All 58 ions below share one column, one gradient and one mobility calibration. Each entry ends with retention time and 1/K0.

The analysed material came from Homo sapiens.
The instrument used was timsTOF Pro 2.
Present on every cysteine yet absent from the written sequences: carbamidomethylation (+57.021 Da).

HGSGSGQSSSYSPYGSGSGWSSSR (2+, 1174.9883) RT 40.3 min; 1/K0 = 1.233
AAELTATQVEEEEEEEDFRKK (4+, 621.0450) RT 54.3 min; 1/K0 = 0.858
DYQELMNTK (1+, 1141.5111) RT 51.2 min; 1/K0 = 1.422
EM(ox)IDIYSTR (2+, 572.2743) RT 49.6 min; 1/K0 = 0.935
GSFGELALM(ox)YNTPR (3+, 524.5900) RT 70.0 min; 1/K0 = 0.837
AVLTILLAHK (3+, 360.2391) RT 65.7 min; 1/K0 = 0.731
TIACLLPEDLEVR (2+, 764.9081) RT 82.2 min; 1/K0 = 1.044
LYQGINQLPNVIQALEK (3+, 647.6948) RT 94.1 min; 1/K0 = 0.910
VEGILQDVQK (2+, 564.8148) RT 54.5 min; 1/K0 = 0.928
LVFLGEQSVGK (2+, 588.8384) RT 62.9 min; 1/K0 = 0.925
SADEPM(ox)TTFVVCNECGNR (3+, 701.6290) RT 54.7 min; 1/K0 = 0.935
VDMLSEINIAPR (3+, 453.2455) RT 77.9 min; 1/K0 = 0.839
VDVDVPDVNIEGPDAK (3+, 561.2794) RT 70.6 min; 1/K0 = 0.871
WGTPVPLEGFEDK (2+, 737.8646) RT 77.9 min; 1/K0 = 1.018
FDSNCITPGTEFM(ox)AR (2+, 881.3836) RT 60.8 min; 1/K0 = 1.092
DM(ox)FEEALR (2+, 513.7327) RT 52.9 min; 1/K0 = 0.883
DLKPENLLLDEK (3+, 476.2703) RT 67.0 min; 1/K0 = 0.811
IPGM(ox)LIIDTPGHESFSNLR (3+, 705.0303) RT 73.1 min; 1/K0 = 0.974
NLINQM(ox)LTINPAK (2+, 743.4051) RT 64.6 min; 1/K0 = 1.033
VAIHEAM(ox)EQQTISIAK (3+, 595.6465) RT 47.6 min; 1/K0 = 0.892
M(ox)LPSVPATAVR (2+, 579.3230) RT 55.1 min; 1/K0 = 0.917
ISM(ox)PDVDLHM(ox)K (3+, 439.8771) RT 41.0 min; 1/K0 = 0.753
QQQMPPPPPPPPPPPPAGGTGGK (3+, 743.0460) RT 55.6 min; 1/K0 = 1.079
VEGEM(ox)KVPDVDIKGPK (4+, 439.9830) RT 44.2 min; 1/K0 = 0.787
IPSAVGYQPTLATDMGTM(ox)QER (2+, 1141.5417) RT 68.3 min; 1/K0 = 1.248
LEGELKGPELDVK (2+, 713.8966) RT 55.2 min; 1/K0 = 1.054
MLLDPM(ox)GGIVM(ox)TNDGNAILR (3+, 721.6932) RT 81.1 min; 1/K0 = 0.976
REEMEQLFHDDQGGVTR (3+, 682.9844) RT 52.1 min; 1/K0 = 0.910
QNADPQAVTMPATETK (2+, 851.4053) RT 46.6 min; 1/K0 = 1.101
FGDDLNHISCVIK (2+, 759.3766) RT 63.6 min; 1/K0 = 1.084
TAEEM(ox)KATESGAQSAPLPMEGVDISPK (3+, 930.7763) RT 63.8 min; 1/K0 = 1.013
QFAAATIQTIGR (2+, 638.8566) RT 59.3 min; 1/K0 = 0.964
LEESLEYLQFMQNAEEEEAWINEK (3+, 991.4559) RT 99.8 min; 1/K0 = 1.172
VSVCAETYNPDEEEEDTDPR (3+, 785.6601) RT 54.9 min; 1/K0 = 0.985
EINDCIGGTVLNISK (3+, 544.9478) RT 70.7 min; 1/K0 = 0.865
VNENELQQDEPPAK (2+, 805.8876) RT 40.1 min; 1/K0 = 1.045
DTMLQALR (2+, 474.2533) RT 59.2 min; 1/K0 = 0.844
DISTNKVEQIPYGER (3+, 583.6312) RT 53.9 min; 1/K0 = 0.833
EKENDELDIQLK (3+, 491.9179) RT 53.0 min; 1/K0 = 0.793
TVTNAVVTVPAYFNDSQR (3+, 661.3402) RT 73.4 min; 1/K0 = 0.978
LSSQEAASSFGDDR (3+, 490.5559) RT 42.6 min; 1/K0 = 0.857
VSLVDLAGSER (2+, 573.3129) RT 63.2 min; 1/K0 = 0.905
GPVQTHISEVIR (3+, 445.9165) RT 48.2 min; 1/K0 = 0.768
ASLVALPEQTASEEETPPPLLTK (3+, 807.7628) RT 82.3 min; 1/K0 = 1.015
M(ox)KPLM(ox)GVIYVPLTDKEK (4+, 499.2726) RT 60.2 min; 1/K0 = 0.867
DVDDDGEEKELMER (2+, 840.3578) RT 48.5 min; 1/K0 = 1.079
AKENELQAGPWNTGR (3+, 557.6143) RT 46.9 min; 1/K0 = 0.865
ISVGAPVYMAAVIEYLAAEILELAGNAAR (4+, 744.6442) RT 107.7 min; 1/K0 = 1.033
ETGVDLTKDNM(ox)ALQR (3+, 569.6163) RT 45.7 min; 1/K0 = 0.871
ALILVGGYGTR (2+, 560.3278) RT 64.4 min; 1/K0 = 0.920
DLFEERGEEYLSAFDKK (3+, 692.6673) RT 75.0 min; 1/K0 = 0.959
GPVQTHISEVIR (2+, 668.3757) RT 48.2 min; 1/K0 = 1.032
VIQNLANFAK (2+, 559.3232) RT 58.1 min; 1/K0 = 0.917
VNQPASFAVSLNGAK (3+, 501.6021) RT 60.7 min; 1/K0 = 0.849
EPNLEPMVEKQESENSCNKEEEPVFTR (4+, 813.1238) RT 59.2 min; 1/K0 = 0.982
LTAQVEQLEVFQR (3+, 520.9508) RT 72.0 min; 1/K0 = 0.822
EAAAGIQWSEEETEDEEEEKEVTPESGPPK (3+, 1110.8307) RT 62.8 min; 1/K0 = 1.198
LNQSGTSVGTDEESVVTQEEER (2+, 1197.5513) RT 55.4 min; 1/K0 = 1.263